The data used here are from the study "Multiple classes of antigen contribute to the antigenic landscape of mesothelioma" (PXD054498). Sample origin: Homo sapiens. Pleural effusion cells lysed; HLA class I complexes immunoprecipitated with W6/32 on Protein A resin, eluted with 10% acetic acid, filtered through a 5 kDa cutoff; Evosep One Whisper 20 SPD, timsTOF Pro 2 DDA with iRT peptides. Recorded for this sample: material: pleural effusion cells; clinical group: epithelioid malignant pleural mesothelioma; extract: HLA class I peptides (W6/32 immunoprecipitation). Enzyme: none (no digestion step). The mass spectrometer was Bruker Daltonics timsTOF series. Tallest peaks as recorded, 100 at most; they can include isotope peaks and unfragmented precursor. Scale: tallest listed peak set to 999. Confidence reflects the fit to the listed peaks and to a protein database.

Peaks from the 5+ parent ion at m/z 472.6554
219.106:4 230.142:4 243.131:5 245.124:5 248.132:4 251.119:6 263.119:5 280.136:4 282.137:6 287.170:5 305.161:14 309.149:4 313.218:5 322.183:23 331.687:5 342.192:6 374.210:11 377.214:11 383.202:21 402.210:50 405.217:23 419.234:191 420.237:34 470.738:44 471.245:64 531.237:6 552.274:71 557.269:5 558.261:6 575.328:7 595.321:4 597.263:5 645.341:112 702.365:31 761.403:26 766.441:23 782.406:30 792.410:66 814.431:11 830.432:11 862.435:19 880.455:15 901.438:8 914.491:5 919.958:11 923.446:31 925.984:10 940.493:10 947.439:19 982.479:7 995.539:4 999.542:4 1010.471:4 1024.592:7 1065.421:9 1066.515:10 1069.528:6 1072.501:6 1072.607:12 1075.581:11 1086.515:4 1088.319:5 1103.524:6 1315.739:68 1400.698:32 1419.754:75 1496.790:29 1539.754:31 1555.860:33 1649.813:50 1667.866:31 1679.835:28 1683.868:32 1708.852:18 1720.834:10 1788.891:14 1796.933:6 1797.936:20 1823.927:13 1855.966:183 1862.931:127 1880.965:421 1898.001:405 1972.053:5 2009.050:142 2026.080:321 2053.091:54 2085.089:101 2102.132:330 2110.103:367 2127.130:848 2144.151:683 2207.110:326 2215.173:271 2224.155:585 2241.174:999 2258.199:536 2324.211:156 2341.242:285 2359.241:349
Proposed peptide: TNTKGKRRGTRYMFSRPFR
Match confidence: 90%
Mass error: -8.4 ppm
Intensity explained: 54%
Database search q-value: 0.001
From protein: Large ribosomal subunit protein eL21 (RPL21, P46778)
Position in protein: 2-20
Organism: Homo sapiens
Interpreted peaks:
- 245.124: internal-PF
- 287.170: internal-TKG
- 305.161: y2-NH3
- 322.183: y2
- 331.687: y5++
- 402.210: y3-NH3
- 405.217: y6++
- 419.234: y3
- 420.237: y3 13C
- 470.738: y7++
- 552.274: y8++
- 575.328: y4
- 645.341: y5-NH3
- 792.410: y6-NH3
- 923.446: y7-NH3
- 940.493: y7
- 999.542: b9
- 1072.607: y17++
- 1086.515: y8-NH3
- 1103.524: y8
- 1400.698: y11-NH3
- 1419.754: b12
- 1679.835: b14-H2O
- 1898.001: y15-NH3
- 2026.080: y16-NH3
- 2127.130: y17-NH3
- 2144.151: y17
- 2241.174: y18-NH3
- 2258.199: y18
- 2359.241: p